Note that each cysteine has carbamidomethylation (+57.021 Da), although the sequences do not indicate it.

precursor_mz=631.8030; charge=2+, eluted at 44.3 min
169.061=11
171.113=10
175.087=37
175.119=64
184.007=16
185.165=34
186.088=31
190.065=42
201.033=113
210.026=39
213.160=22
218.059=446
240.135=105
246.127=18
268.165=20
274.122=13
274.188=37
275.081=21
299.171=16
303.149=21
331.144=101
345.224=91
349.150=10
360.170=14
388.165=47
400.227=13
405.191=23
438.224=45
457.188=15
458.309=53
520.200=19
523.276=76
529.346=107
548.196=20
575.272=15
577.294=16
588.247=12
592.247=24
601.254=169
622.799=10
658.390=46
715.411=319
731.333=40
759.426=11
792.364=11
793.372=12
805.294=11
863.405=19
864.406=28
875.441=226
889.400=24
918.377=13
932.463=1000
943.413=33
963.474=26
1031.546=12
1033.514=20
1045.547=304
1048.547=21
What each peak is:
| m/z | ion |
|---|---|
| 171.113 | int(IG) |
| 175.119 | y1 |
| 190.065 | a2 |
| 218.059 | b2 |
| 246.127 | int(CI-CO) |
| 274.122 | int(CI) |
| 274.188 | y2 |
| 275.081 | int(GCG) |
| 303.149 | a3 |
| 331.144 | b3 |
| 345.224 | y3 |
| 360.170 | a4 |
| 388.165 | b4 |
| 438.224 | y8(2+) |
| 458.309 | y4 |
| 520.200 | a5 |
| 523.276 | y10(2+) |
| 529.346 | y5 |
| 548.196 | b5 |
| 622.799 | precursor-H2O(2+) |
| 658.390 | y6 |
| 715.411 | y7 |
| 805.294 | b8 |
| 875.441 | y8 |
| 918.377 | b9 |
| 932.463 | y9 |
| 1045.547 | y10 |
Top candidate: GCIGCGEALAVR
How sure: 0.99
Other contenders: none close
Modifications: only the fixed ones
Elemental formula: C50H87N17O17S2
Calculated mass: 1261.5907 Da
Matched intensity: 76%
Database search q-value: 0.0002
Protein match: Pyruvic-ferredoxin oxidoreductase, beta subunit (porB, A0A916NYG3)
Protein positions: 24-35
Neutral mass: 1261.591 Da
Stretches of unproven order: G1-C2

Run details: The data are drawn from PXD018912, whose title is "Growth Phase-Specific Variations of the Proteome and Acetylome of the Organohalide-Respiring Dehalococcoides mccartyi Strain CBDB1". Species sampled: Dehalococcoides mccartyi CBDB1. Recorded for this sample: strain: CBDB1; material: cells; medium: carbonate-buffered synthetic medium with acetate, hydrogen and 1,2,3-trichlorobenzene. Proteolysis was carried out with trypsin.